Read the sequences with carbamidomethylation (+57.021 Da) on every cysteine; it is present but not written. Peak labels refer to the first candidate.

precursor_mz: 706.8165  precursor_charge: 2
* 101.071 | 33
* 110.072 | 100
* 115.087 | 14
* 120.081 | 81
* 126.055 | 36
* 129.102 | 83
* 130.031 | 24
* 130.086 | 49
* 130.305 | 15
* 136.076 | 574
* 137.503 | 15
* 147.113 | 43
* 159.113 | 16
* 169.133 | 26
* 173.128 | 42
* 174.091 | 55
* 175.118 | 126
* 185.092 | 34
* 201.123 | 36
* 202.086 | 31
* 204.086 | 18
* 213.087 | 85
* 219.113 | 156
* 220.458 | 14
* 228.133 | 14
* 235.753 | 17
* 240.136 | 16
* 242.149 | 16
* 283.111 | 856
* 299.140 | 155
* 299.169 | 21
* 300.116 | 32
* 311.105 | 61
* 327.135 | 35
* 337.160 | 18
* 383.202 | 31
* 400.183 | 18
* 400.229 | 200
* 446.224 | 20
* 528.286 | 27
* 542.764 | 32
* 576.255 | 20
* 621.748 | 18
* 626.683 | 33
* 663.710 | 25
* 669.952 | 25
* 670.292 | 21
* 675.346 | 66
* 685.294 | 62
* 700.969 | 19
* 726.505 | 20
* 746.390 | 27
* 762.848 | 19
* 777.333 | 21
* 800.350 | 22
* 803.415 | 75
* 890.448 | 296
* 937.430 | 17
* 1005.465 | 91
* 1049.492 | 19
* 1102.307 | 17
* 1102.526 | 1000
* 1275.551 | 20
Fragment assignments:
mz,ion
101.071,imm Q
120.081,imm F
136.076,imm Y
175.118,y1
185.092,PD-CO internal
213.087,PD internal
219.113,AF internal
283.111,a2
300.116,PDS internal
311.105,b2
383.202,y3-NH3
400.229,y3
528.286,y4
542.764,y10-H2O^2
675.346,y5
746.390,y6
803.415,y7
890.448,y8
1005.465,y9
1102.526,y10
Sequence: M(+15.99)YPDSGAFQPQR
Posterior probability: 99%
Elemental formula: C61H89N17O20S
Monoisotopic mass: 1411.6190 Da
Precursor error: -0.4 ppm
Protein match: A kinase (PRKA) anchor protein 8-like (akap8l, A0A0H2UKW6)
Location: 225-236
Organism: Danio rerio
Precursor neutral mass: 1411.618 Da

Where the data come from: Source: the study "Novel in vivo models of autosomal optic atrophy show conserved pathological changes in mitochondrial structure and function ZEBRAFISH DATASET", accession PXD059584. Species sampled: Danio rerio. Recorded for this sample: material: larval heads. The peptides result from digestion with trypsin. Data were collected on Q Exactive. Fragment peaks have been charge-reduced to 1+ wherever their charge could be determined.